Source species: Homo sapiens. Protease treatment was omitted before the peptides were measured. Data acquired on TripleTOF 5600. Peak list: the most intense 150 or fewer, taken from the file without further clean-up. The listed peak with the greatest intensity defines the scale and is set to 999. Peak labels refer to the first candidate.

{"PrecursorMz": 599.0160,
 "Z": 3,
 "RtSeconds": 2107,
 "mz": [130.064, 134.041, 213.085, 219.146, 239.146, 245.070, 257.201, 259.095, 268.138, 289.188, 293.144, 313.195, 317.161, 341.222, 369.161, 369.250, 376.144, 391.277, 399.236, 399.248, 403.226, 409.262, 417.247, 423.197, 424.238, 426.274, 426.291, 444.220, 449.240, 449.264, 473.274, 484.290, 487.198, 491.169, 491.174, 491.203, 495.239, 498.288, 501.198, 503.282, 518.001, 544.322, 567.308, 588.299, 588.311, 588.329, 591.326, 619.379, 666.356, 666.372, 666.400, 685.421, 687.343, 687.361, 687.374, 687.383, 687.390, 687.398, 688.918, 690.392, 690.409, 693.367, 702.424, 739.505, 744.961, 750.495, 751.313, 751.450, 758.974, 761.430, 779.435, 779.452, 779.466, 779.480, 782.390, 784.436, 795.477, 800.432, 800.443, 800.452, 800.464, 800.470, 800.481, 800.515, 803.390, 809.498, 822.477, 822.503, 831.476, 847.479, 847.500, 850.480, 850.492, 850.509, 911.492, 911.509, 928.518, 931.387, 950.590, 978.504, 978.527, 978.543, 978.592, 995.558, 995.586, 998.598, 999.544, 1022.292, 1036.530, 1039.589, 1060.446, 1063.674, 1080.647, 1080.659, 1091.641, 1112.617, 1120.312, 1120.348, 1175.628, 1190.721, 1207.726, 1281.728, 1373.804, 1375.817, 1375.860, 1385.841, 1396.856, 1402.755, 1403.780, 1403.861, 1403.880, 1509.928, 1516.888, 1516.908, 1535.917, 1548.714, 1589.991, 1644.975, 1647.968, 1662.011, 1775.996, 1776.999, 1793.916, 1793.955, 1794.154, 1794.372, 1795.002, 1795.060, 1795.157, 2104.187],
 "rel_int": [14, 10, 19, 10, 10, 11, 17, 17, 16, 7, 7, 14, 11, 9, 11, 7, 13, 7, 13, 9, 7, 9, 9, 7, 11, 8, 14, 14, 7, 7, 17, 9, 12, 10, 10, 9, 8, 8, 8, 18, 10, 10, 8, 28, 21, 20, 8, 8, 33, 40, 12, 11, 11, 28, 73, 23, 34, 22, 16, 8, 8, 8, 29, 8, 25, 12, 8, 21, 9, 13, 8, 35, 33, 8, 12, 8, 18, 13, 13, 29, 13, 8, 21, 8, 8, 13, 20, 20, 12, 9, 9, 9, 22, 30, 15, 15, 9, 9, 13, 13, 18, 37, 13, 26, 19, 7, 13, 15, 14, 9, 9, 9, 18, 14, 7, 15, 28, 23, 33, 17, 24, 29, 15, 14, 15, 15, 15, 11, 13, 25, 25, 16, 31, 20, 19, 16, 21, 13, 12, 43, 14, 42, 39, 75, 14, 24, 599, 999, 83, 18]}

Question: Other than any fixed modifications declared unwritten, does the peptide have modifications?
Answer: Yes, record acetylation on the N-terminus.

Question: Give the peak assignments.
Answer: 134.041 y1+ | 588.311 y5+ | 687.374 y6+ | 800.464 y7+ | 928.518 y8+ | 999.544 y9+ | 1112.617 y10+ | 1396.856 y12+ | 399.236 b3+ | 995.586 b8+ | 498.288 b8++ | 1207.726 b10+ | 1662.011 b14+ | 831.476 b14++ | 245.070 y2-NH3+ | 911.492 y8-NH3+ | 690.392 y12-NH3++ | 1535.917 y13-NH3+ | 1647.968 y14-H2O+ | 666.372 b5-NH3+ | 779.452 b6-NH3+ | 850.492 b7-NH3+ | 978.543 b8-NH3+ | 1091.641 b9-NH3+ | 1190.721 b10-NH3+ | 1403.861 b12-NH3+ | 702.424 b12-NH3++ | 1516.908 b13-NH3+ | 758.974 b13-NH3++ | 1644.975 b14-NH3+ | 822.503 b14-H2O++

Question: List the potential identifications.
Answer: {"[+42.0106]-SLRQRLAQLVGRLQD": "very strong"}

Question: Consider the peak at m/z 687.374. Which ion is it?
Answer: The ion y6+ gives the peak at m/z 687.374; it corresponds to the last 6 residues (VGRLQD), charge 1+.

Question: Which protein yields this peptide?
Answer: Sphingosine-1-phosphate phosphatase 1 (SGPP1, Q9BX95), residues 2 to 16.